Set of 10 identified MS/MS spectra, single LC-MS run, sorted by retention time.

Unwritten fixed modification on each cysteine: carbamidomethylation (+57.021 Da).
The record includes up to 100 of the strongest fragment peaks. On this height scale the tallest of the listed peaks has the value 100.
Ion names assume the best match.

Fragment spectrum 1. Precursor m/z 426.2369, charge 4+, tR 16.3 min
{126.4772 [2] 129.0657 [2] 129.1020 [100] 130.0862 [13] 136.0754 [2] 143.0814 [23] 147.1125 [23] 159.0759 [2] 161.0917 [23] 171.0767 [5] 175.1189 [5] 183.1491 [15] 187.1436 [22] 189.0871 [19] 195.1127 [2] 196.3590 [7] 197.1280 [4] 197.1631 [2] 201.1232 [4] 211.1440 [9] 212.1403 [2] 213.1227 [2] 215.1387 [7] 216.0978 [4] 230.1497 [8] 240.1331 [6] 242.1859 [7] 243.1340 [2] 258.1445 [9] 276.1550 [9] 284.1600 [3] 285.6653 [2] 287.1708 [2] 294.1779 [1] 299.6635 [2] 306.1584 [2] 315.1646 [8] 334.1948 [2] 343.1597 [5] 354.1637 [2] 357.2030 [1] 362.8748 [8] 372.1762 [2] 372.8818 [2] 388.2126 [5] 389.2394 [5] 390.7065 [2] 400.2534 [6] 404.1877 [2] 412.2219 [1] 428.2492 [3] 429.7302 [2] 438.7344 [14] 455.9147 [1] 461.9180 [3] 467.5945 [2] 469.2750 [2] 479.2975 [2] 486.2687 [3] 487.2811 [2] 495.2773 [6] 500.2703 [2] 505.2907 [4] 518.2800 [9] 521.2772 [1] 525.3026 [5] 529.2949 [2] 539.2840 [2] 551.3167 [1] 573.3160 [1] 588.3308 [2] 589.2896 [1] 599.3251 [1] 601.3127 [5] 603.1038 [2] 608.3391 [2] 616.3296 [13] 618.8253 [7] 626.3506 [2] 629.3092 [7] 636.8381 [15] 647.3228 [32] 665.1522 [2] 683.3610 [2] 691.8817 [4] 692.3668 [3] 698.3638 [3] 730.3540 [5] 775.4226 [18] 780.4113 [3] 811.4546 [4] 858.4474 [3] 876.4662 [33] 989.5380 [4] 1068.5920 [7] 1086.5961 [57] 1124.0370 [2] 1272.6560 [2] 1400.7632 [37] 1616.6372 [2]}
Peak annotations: y1 (147.1125) | y2 (276.1550) | y3 (389.2394) | y4 (518.2800) | y5 (647.3228) | y6 (775.4226) | y6++ (388.2126) | y7 (876.4662) | y7++ (438.7344) | y8 (989.5380) | y8++ (495.2773) | y9 (1086.5961) | y9+++ (362.8748) | y11 (1272.6560) | y11++ (636.8381) | y12 (1400.7632) | y12+++ (467.5945) | y13+++ (505.2907) | b2 (189.0871) | b5 (487.2811) | b6 (616.3296) | y1-H2O (129.1020) | y1-NH3 (130.0862) | y2-H2O (258.1445) | y4-H2O (500.2703) | y5-H2O (629.3092) | y5-H2O++ (315.1646) | y7-H2O (858.4474) | y7-H2O++ (429.7302) | y8-H2O++ (486.2687) | y9-H2O (1068.5920) | y10-H2O++ (599.3251) | y12-H2O++ (691.8817) | y12-NH3++ (692.3668) | b2-H2O (171.0767) | b3-H2O (284.1600) | b5-H2O (469.2750) | b6-H2O++ (299.6635) | a2 (161.0917) | a6 (588.3308) | int(PL-CO) (183.1491) | int(TI-CO) (187.1436) | int(TI-H2O) (197.1280) | int(PL) (211.1440) | int(TK-H2O) (212.1403) | int(TI) (215.1387) | int(TK) (230.1497) | int(IK) (242.1859) | int(EI) (243.1340) | int(EEI-H2O) (354.1637) | int(EEI) (372.1762) | int(TIKG) (400.2534) | int(KGEP) (412.2219) | int(IKGE) (428.2492)
First choice: STIKGEPLTKEEIEK 0.99

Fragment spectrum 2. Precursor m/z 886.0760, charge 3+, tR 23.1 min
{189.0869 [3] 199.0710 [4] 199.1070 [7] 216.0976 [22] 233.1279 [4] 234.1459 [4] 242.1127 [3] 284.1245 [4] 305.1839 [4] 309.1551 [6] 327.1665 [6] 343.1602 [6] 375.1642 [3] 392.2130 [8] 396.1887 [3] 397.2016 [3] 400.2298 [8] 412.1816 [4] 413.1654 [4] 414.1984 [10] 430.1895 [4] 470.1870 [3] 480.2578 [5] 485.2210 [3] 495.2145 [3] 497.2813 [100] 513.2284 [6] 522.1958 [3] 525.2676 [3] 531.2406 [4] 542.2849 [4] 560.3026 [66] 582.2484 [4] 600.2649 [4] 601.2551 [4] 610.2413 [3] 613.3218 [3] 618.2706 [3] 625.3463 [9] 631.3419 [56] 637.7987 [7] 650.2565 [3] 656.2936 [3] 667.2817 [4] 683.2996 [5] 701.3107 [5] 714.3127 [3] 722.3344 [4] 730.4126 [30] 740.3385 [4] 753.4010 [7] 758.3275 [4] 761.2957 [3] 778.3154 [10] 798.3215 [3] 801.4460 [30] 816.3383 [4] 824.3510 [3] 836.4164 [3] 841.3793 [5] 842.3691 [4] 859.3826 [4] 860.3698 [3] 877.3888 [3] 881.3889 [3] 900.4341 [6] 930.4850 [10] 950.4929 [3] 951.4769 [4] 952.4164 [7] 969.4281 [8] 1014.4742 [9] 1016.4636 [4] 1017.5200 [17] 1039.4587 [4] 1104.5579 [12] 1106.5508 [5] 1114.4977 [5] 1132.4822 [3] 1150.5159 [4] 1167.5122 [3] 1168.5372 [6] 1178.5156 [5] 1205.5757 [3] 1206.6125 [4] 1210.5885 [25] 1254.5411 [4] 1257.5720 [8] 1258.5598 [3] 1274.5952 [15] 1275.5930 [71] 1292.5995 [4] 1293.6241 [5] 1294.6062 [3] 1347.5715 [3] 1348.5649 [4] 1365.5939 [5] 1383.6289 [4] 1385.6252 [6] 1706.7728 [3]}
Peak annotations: y3 (400.2298) | y4 (497.2813) | y5 (625.3463) | y6 (753.4010) | y7 (900.4341) | y8 (1014.4742) | y10 (1274.5952) | y10++ (637.7987) | b2 (216.0976) | b4 (414.1984) | y4-NH3 (480.2578) | y10-CH4SO (1210.5885) | y10-NH3 (1257.5720) | y11-NH3 (1385.6252) | b2-NH3 (199.0710) | b4-H2O (396.1887) | b9-NH3 (881.3889) | b14-NH3 (1365.5939) | int(QPT-H2O) (309.1551) | int(QPT) (327.1665) | int(PYN) (375.1642) | int(PTPTQ) (525.2676) | int(PYNM[Oxidation]Q) (650.2565) | int(PYNM[Oxidation]QQ) (778.3154)
First choice: SQPTPTQSAGNGQQPYNM[Oxidation]QQPPQR 0.90
Further peaks fit a co-eluting peptide: ATSTSTSTGTGPEGESTSSEAVAPASASK, charge 3, m/z 886.07; its peaks: y2 (234.1459) | y3 (305.1839) | y4 (392.2130) | y6 (560.3026) | y7 (631.3419) | y8 (730.4126) | y9 (801.4460) | y10 (930.4850) | b11 (952.4164) | y11 (1017.5200) | y12 (1104.5579) | b13 (1178.5156)

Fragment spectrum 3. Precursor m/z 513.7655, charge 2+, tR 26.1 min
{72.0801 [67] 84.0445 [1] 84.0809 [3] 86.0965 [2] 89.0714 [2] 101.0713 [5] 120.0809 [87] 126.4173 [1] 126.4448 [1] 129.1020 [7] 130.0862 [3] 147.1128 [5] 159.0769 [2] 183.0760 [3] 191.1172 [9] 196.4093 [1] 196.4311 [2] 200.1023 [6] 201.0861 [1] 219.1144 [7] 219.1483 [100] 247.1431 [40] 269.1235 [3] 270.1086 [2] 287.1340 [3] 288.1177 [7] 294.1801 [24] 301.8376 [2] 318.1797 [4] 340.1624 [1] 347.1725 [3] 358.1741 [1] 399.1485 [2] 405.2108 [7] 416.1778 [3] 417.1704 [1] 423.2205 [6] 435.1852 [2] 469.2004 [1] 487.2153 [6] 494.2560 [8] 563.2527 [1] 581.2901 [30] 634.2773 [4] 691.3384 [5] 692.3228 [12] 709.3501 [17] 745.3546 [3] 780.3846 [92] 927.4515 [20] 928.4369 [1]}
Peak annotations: y1 (147.1128) | y2 (294.1801) | y3 (423.2205) | y4 (494.2560) | y5 (581.2901) | y6 (709.3501) | y7 (780.3846) | y8 (927.4515) | b2 (247.1431) | b3 (318.1797) | y1-H2O (129.1020) | y1-NH3 (130.0862) | y3-H2O (405.2108) | y6-H2O (691.3384) | y6-NH3 (692.3228) | a2 (219.1483) | int(SA) (159.0769) | int(AE-H2O) (183.0760) | int(AQ) (200.1023) | int(AE) (201.0861) | int(AQS-H2O) (269.1235) | int(SAE-H2O) (270.1086) | int(AQS) (287.1340) | int(SAE) (288.1177) | int(FAQ) (347.1725) | int(QSAE) (416.1778) | int(SAEF) (435.1852) | V immonium (72.0801) | E-H2O immonium (84.0445) | K-NH3 immonium (84.0809) | Q immonium (101.0713) | F immonium (120.0809)
First choice: VFAQSAEFK 0.99

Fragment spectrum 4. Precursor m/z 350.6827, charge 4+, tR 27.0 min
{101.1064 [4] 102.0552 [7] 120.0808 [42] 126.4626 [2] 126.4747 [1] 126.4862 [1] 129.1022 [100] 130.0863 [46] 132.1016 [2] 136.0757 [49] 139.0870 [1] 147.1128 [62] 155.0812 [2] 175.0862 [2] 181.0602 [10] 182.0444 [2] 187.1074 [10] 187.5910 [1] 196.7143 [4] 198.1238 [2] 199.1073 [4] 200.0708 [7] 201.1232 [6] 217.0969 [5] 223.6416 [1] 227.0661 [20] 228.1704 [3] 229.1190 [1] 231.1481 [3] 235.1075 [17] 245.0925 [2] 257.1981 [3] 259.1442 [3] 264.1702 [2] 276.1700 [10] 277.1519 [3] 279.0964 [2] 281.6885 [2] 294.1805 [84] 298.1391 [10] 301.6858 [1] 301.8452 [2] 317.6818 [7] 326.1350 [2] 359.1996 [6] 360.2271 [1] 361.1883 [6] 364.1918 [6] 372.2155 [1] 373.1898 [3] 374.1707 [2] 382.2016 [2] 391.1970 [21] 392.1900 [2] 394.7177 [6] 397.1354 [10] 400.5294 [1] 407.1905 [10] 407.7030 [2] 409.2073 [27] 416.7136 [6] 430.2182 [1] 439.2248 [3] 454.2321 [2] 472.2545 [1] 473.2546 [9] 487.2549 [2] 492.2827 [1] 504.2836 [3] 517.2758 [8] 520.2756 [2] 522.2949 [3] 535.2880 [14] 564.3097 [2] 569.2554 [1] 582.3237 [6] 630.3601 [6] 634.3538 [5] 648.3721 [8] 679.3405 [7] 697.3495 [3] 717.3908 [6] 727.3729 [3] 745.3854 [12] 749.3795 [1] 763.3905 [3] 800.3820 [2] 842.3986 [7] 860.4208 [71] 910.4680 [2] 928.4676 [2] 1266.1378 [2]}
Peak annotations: y1 (147.1128) | y2 (294.1805) | y3 (409.2073) | y4 (522.2949) | y6 (800.3820) | y7 (928.4676) | b6 (763.3905) | b6++ (382.2016) | y1-H2O (129.1022) | y1-NH3 (130.0863) | y2-H2O (276.1700) | y2-NH3 (277.1519) | y3-H2O (391.1970) | y4-H2O (504.2836) | y7-H2O (910.4680) | y8-NH3++ (520.2756) | b2-H2O (227.0661) | b3-H2O (326.1350) | b4-H2O (454.2321) | b5-H2O (582.3237) | b6-H2O (745.3854) | b7-H2O (860.4208) | b8-H2O++ (487.2549) | a1 (102.0552) | int(DL-CO) (201.1232) | int(VK) (228.1704) | int(DL) (229.1190) | int(KK) (257.1981) | int(YD) (279.0964) | int(KYD) (407.1905) | int(KKYD) (535.2880) | K immonium (101.1064) | F immonium (120.0808) | Y immonium (136.0757)
First choice: EDVKKYDLDFK 0.99

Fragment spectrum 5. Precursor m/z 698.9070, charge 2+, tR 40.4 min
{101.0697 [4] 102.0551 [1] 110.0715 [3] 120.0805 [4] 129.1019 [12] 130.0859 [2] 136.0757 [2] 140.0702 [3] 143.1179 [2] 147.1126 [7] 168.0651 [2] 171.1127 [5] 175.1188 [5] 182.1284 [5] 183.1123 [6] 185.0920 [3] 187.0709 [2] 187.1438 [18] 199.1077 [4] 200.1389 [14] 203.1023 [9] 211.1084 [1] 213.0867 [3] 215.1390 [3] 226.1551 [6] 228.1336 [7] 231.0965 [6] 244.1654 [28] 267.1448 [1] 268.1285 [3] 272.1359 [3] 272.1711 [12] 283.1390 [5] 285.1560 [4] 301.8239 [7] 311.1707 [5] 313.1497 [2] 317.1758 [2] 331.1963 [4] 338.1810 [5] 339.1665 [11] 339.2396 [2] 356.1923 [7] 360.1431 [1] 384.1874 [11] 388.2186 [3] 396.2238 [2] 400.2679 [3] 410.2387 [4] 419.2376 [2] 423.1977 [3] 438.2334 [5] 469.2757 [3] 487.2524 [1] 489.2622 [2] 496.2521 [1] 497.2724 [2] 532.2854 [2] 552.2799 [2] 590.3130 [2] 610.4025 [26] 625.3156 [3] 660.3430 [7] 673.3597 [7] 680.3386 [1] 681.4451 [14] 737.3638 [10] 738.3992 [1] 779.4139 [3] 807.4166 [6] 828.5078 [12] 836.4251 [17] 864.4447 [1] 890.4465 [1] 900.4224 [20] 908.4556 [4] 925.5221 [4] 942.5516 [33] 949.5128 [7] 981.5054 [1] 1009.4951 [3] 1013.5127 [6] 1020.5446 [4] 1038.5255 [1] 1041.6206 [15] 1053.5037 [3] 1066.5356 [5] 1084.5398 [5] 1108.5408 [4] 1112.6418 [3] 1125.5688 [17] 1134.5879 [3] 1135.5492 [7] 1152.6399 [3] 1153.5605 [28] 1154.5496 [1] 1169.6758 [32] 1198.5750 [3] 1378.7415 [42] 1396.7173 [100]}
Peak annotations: y1 (175.1188) | y2 (272.1711) | y3 (400.2679) | y5 (610.4025) | y6 (681.4451) | y7 (828.5078) | y8 (942.5516) | y9 (1041.6206) | y11 (1169.6758) | b2 (228.1336) | b3 (285.1560) | b4 (356.1923) | y8-NH3 (925.5221) | b2-NH3 (211.1084) | b3-H2O (267.1448) | b3-NH3 (268.1285) | b4-H2O (338.1810) | b4-NH3 (339.1665) | b5-NH3 (438.2334) | b6-NH3 (552.2799) | a1 (101.0697) | a2 (200.1389) | int(PLK) (339.2396) | F immonium (120.0805)
First choice: QVGAVNFAPLKPR 0.99

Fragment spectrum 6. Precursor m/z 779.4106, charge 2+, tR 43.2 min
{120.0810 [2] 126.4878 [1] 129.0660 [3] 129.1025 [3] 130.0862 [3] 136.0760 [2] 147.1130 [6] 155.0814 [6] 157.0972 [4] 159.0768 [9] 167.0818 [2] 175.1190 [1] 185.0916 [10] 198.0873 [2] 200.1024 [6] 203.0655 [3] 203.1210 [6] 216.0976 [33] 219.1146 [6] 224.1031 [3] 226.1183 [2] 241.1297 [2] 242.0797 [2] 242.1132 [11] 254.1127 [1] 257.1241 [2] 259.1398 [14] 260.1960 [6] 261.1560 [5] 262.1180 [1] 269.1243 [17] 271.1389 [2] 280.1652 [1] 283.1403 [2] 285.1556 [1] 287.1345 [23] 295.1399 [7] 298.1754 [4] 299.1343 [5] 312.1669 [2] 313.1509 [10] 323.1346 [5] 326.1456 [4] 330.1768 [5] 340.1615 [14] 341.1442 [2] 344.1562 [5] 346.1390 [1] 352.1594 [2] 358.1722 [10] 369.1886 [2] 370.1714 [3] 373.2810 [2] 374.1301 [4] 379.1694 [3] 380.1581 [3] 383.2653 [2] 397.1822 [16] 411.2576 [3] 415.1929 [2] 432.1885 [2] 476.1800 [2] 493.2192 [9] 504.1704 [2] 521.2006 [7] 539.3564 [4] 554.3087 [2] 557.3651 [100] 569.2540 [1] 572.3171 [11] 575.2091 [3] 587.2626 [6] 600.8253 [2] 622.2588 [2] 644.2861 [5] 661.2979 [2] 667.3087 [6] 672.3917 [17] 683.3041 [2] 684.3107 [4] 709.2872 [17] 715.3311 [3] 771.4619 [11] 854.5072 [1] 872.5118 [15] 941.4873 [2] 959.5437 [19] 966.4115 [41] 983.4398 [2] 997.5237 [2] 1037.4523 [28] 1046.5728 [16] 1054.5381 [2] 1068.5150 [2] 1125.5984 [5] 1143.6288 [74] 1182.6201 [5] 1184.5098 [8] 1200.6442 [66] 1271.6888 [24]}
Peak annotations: y1 (147.1130) | y2 (260.1960) | y3 (373.2810) | y5 (557.3651) | y6 (672.3917) | y7 (771.4619) | y8 (872.5118) | y9 (959.5437) | y10 (1046.5728) | y11 (1143.6288) | y11++ (572.3171) | y12 (1200.6442) | y12++ (600.8253) | y13 (1271.6888) | b2 (159.0768) | b3 (216.0976) | b4 (287.1345) | b5 (358.1722) | b6 (415.1929) | y1-H2O (129.1025) | y1-NH3 (130.0862) | y5-H2O (539.3564) | y8-H2O (854.5072) | b3-H2O (198.0873) | b4-H2O (269.1243) | b5-H2O (340.1615) | b6-H2O (397.1822) | b12-H2O (983.4398) | a4 (259.1398) | a5 (330.1768) | int(AG) (129.0660) | int(GP) (155.0814) | int(PS-CO) (157.0972) | int(PS-H2O) (167.0818) | int(PS) (185.0916) | int(AGA) (200.1024) | int(GPS-H2O) (224.1031) | int(AGP) (226.1183) | int(GPS) (242.1132) | int(GAAG) (257.1241) | int(AGAA) (271.1389) | int(PSL-H2O) (280.1652) | int(PSL) (298.1754) | int(AGPS) (313.1509) | int(PSLL) (411.2576)
First choice: SAGAAGPSSTVDPSLLK 0.99

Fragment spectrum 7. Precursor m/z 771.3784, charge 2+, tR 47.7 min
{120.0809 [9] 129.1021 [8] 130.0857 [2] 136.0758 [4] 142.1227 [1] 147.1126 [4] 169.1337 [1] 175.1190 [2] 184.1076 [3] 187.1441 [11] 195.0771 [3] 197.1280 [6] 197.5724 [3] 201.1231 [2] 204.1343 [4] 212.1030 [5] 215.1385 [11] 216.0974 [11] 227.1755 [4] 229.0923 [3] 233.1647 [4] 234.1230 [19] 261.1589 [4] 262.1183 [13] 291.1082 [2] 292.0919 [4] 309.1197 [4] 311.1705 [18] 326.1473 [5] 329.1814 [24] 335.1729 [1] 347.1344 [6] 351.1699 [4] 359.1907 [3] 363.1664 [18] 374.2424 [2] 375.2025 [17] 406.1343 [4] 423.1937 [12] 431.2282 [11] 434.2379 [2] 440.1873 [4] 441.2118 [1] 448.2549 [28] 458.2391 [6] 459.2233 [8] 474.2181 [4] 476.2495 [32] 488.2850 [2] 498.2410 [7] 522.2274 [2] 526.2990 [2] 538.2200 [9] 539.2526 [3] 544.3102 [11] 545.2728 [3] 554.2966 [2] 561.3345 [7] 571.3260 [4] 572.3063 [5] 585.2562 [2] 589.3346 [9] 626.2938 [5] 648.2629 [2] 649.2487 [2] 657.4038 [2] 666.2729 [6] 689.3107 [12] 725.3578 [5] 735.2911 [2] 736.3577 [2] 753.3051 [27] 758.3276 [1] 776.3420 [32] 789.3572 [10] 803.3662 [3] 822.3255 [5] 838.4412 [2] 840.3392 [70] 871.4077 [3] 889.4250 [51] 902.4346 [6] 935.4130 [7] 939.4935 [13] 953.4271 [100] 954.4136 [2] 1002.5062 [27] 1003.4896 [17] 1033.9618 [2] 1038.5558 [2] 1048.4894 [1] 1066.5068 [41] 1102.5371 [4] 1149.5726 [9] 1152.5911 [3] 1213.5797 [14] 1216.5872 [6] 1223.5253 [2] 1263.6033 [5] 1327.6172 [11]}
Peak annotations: y1 (147.1126) | y3 (423.1937) | y4 (538.2200) | y5 (666.2729) | y6 (753.3051) | y7 (840.3392) | y8 (953.4271) | y9 (1066.5068) | y10 (1213.5797) | y11 (1327.6172) | b2 (215.1385) | b3 (329.1814) | b4 (476.2495) | b5 (589.3346) | y1-H2O (129.1021) | y1-NH3 (130.0857) | y3-CH4SO (359.1907) | y4-CH4SO (474.2181) | y5-H2O (648.2629) | y5-NH3 (649.2487) | y6-CH4SO (689.3107) | y6-H2O (735.2911) | y7-CH4SO (776.3420) | y7-H2O (822.3255) | y8-CH4SO (889.4250) | y8-H2O (935.4130) | y9-CH4SO (1002.5062) | y9-H2O (1048.4894) | y10-CH4SO (1149.5726) | b2-H2O (197.1280) | b3-H2O (311.1705) | b4-H2O (458.2391) | b4-NH3 (459.2233) | b5-H2O (571.3260) | b5-NH3 (572.3063) | b10-NH3 (1102.5371) | a2 (187.1441) | a4 (448.2549) | a5 (561.3345) | int(LS) (201.1231) | int(TN) (216.0974) | int(IL) (227.1755) | int(FI-CO) (233.1647) | int(NF-CO) (234.1230) | int(FI) (261.1589) | int(NF) (262.1183) | int(TNF) (363.1664) | int(FIL) (374.2424) | int(NFI) (375.2025) | int(NFIL) (488.2850) | F immonium (120.0809)
First choice: LTNFILSSQDM[Oxidation]EK 0.99

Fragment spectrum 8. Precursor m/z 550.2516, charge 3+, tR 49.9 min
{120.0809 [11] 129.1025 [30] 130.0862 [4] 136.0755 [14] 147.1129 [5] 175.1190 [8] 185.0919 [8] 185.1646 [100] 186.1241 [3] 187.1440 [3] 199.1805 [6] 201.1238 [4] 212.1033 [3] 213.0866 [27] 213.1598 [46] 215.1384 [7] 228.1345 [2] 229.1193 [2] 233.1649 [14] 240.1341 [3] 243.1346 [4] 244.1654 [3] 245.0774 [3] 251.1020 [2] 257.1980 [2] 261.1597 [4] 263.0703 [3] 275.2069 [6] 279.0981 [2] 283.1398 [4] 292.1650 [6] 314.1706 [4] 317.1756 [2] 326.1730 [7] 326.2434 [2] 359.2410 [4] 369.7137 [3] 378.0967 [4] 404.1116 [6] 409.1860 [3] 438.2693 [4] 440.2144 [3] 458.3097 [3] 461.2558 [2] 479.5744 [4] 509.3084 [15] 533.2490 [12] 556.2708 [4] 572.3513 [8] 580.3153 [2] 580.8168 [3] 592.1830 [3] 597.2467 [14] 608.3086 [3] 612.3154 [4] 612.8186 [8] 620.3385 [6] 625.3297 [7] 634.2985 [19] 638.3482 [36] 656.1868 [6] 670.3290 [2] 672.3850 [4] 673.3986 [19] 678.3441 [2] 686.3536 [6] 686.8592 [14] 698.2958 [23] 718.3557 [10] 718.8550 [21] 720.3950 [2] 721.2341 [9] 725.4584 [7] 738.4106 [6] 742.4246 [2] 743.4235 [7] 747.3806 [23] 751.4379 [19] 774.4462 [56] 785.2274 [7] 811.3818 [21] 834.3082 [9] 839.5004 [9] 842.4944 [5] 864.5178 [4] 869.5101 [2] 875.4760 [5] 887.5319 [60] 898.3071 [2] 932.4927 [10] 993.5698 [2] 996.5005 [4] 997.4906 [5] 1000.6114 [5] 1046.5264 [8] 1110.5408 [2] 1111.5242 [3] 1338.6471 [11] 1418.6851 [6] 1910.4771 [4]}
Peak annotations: y1 (147.1129) | y2 (275.2069) | y3 (438.2693) | y4 (509.3084) | y5 (638.3482) | y6 (751.4379) | y7 (864.5178) | y8 (993.5698) | b2 (263.0703) | b3 (378.0967) | b5 (656.1868) | b6 (785.2274) | b7 (898.3071) | y1-H2O (129.1025) | y1-NH3 (130.0862) | y2-H2O (257.1980) | y5-H2O (620.3385) | b6-CH4SO (721.2341) | Y immonium (136.0755)
First choice: M[Oxidation]DDYDELIEAYKK 0.90
Further peaks fit a co-eluting peptide: VIPDLNGKLTGMSM[Oxidation]R, charge 3, m/z 549.96; its peaks: y1 (175.1190) | b2 (213.1598) | y3 (409.1860) | y5 (597.2467) | y6 (698.2958) | y7 (811.3818) | y9 (996.5005) | y10 (1110.5408) | y12 (1338.6471)

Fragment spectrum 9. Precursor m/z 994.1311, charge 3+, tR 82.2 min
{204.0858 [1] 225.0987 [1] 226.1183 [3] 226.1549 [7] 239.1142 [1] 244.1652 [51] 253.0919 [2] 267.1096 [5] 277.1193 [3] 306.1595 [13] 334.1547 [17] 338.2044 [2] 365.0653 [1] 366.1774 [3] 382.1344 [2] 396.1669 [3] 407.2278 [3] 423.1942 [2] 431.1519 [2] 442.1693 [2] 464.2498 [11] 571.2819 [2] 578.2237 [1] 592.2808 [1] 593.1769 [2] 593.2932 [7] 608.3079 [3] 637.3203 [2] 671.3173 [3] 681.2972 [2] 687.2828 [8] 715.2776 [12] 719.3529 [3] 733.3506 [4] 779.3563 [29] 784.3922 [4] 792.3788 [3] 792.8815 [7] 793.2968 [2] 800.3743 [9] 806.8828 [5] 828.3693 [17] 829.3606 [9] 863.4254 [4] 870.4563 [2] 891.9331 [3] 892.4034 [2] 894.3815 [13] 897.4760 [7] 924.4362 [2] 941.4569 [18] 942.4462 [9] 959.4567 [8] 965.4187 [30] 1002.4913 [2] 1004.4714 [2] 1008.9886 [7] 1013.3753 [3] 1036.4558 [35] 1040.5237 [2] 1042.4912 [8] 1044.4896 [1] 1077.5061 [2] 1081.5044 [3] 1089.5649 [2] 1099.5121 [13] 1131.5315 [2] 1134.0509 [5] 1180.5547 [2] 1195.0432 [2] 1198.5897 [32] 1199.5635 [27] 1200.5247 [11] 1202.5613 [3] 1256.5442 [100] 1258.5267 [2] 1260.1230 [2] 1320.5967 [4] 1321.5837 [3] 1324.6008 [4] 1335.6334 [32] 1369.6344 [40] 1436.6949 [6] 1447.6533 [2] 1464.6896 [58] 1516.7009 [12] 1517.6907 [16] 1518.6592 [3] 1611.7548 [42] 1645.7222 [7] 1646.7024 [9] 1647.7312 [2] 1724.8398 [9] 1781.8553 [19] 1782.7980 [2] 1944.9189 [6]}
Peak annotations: y2 (244.1652) | y3 (407.2278) | y4 (464.2498) | y5 (593.2932) | y7 (779.3563) | y8 (894.3815) | y9 (965.4187) | y10 (1036.4558) | y12 (1256.5442) | y13 (1369.6344) | y14 (1516.7009) | y15 (1645.7222) | y16 (1782.7980) | b2 (334.1547) | b4 (578.2237) | b5 (715.2776) | b6 (828.3693) | b7 (941.4569) | b8 (1042.4912) | b9 (1099.5121) | b10 (1198.5897) | b11 (1335.6334) | b12 (1464.6896) | b13 (1611.7548) | b14 (1724.8398) | b15 (1781.8553) | b16 (1944.9189) | y2-H2O (226.1549) | b9-H2O (1081.5044) | a2 (306.1595) | a5 (687.2828) | a6 (800.3743) | a12 (1436.6949) | int(DH-CO) (225.0987) | int(HE-CO) (239.1142) | int(DH) (253.0919) | int(HE) (267.1096) | int(EF) (277.1193) | int(DHL) (366.1774) | int(EDH) (382.1344) | int(WED) (431.1519)
First choice: FWEDHLITGVHEFLGYAADGEEGYPK 0.99

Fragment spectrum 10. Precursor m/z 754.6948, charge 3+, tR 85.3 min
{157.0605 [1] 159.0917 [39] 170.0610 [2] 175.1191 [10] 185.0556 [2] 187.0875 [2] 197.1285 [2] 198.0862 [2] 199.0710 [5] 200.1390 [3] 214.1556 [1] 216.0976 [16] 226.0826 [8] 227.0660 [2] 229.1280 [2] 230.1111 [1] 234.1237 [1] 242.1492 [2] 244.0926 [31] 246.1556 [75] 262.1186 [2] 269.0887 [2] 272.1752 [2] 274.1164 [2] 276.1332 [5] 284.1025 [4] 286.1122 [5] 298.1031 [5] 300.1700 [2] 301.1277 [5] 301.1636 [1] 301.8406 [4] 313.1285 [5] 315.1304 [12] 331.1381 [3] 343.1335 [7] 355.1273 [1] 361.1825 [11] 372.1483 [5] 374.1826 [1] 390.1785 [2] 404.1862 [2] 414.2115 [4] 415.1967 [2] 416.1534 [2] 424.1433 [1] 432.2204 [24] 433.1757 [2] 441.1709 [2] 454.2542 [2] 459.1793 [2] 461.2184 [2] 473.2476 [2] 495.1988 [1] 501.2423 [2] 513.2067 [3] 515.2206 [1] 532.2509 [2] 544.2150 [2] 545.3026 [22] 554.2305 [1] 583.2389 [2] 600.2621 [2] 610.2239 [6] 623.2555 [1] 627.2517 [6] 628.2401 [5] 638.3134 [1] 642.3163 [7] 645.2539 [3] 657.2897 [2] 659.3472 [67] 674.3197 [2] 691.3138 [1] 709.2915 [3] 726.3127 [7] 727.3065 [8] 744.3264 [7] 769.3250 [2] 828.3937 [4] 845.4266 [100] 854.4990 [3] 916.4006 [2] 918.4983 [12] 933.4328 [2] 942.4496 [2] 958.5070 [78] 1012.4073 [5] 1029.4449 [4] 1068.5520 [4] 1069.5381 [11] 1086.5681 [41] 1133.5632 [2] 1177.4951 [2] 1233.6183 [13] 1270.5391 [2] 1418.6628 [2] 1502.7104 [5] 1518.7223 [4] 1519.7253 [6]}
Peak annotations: y1 (175.1191) | y2 (246.1556) | y3 (361.1825) | y4 (432.2204) | y5 (545.3026) | y6 (659.3472) | y7 (845.4266) | y8 (958.5070) | y9 (1086.5681) | y10 (1233.6183) | y13 (1518.7223) | b2 (244.0926) | b3 (315.1304) | b4 (372.1483) | b5 (459.1793) | b6 (645.2539) | b7 (744.3264) | b10 (1029.4449) | y2-NH3 (229.1280) | y4-H2O (414.2115) | y4-NH3 (415.1967) | y6-NH3 (642.3163) | y7-NH3 (828.3937) | y9-H2O (1068.5520) | y9-NH3 (1069.5381) | b2-H2O (226.0826) | b2-NH3 (227.0660) | b3-NH3 (298.1031) | b4-NH3 (355.1273) | b5-H2O (441.1709) | b6-H2O (627.2517) | b6-NH3 (628.2401) | b7-H2O (726.3127) | b7-NH3 (727.3065) | b10-NH3 (1012.4073) | a2 (216.0976) | int(QL-CO) (214.1556) | int(NF-CO) (234.1237) | int(QL) (242.1492) | int(NF) (262.1186) | int(LW-CO) (272.1752) | int(SW) (274.1164) | int(FQ) (276.1332) | int(GNN) (286.1122) | int(LW) (300.1700) | int(WN) (301.1277) | int(GSW-H2O) (313.1285) | int(GSW) (331.1381) | int(NFQ) (390.1785) | W immonium (159.0917) | y13 13C (1519.7253)
First choice: NEAGSWVGNNFQLWNIADAR 0.99

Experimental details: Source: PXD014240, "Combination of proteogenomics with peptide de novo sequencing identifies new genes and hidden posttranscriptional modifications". Sample from Sordaria macrospora. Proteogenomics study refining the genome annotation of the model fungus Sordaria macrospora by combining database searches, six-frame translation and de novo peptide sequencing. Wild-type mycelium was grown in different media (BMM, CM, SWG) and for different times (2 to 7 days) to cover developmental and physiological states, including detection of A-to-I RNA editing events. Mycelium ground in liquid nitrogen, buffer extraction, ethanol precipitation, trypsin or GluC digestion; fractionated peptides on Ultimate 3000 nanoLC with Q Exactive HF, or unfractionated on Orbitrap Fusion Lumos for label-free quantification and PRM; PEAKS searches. Recorded for this sample: strain: R19027 (wild type); genotype: wild type; genome: PRJNA391581; material: mycelium; time: 7 days; medium: BMM liquid medium; method: trypsin digestion, pH 8. Digested with trypsin.